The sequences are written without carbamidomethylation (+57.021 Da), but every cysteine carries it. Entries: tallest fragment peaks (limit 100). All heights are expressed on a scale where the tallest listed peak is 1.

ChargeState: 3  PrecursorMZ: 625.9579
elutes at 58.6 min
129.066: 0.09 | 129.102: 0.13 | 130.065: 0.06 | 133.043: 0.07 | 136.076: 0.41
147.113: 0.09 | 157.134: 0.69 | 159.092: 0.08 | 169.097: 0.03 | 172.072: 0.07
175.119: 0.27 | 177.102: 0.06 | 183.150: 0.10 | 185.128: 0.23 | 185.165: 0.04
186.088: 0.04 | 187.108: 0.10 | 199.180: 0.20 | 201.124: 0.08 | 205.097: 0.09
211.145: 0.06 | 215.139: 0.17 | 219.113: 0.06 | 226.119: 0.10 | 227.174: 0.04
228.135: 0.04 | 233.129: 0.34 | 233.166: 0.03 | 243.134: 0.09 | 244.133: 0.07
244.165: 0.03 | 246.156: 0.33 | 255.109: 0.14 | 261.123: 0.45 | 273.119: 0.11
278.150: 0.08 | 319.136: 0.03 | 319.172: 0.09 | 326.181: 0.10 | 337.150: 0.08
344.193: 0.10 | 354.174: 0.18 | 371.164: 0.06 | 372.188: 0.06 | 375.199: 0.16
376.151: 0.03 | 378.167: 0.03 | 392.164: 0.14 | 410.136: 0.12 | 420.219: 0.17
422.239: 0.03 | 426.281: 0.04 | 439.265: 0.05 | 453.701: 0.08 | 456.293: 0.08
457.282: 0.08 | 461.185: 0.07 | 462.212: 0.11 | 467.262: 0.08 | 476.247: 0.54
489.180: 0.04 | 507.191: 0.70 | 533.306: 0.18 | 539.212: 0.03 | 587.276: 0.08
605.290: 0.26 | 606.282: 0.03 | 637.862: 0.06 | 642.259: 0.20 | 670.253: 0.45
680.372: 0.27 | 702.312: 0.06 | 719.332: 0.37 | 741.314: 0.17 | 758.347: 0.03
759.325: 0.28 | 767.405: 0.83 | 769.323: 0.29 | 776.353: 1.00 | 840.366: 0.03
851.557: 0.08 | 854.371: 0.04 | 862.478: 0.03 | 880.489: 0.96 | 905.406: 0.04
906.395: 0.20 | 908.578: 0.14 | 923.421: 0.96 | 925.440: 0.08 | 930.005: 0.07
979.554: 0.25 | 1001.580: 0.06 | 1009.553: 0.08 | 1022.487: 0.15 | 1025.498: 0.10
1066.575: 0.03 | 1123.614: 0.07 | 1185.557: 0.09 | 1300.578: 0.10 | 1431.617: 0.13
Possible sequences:
1. ALPYM[Oxidation]DFVFGNETEAR, 99%
PTMs: oxidation on M5; Molecular formula: C84H122N20O27S; Calculated mass: 1874.8509 Da; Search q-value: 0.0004; Residues the ladder does not order: A1-L2, P3-Y4, M5-F7
Ions assigned:
136.076	Imm-Y
157.134	a2
175.119	y1
185.128	b2
246.156	y2
375.199	y3
410.136	int(M[Oxidation]DF)
453.701	y8-17(2+)
462.212	y8(2+)
476.247	y4
587.276	y5-18
605.290	y5
670.253	int(PYM[Oxidation]DF)
719.332	y6
758.347	y7-18
759.325	y7-17
769.323	int(PYM[Oxidation]DFV)
776.353	y7
854.371	b7
905.406	y8-18
906.395	y8-17
923.421	y8
1022.487	y9
1431.617	y12

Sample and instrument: The proteins had been digested by trypsin. Instrument of acquisition: Q Exactive HF.